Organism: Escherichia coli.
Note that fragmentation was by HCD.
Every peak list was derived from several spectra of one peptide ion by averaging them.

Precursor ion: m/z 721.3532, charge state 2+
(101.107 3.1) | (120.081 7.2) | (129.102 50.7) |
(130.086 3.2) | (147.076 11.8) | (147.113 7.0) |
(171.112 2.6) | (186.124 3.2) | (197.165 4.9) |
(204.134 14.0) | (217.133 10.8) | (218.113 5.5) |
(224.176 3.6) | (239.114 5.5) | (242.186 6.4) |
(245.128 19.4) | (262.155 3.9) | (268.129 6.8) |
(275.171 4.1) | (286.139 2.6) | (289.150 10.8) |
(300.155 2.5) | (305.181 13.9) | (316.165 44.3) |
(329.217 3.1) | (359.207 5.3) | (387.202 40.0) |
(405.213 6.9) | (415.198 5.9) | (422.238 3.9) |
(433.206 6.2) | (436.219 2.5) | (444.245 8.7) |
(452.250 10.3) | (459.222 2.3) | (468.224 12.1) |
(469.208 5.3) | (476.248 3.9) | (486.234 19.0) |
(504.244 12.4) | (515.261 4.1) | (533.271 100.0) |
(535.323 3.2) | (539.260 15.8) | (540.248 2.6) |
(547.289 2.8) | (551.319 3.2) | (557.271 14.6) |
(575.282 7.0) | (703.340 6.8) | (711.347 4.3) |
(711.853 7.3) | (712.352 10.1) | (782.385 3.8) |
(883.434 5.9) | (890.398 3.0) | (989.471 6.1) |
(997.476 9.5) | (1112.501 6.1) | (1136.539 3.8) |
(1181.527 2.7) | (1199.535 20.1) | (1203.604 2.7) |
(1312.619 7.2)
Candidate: KLSN(deam)N(deam)TAC(cam)VFTGK
Confidence: 99%
Runners-up: none
Species: Escherichia coli
Order not shown by the fragments: K1-L2
What each peak is: y1 at 147.113, y2 at 204.134, y3 at 305.181, y4 at 452.250, y5 at 551.319, y6 at 711.347, y7 at 782.385, y8 at 883.434, b2 at 242.186, b3 at 329.217, b4 at 444.245, y1-18 at 129.102, y1-17 at 130.086, y2-18 at 186.124, b2-18 at 224.176, a1 at 101.107, prec-18(2+) at 712.352, Imm-F at 120.081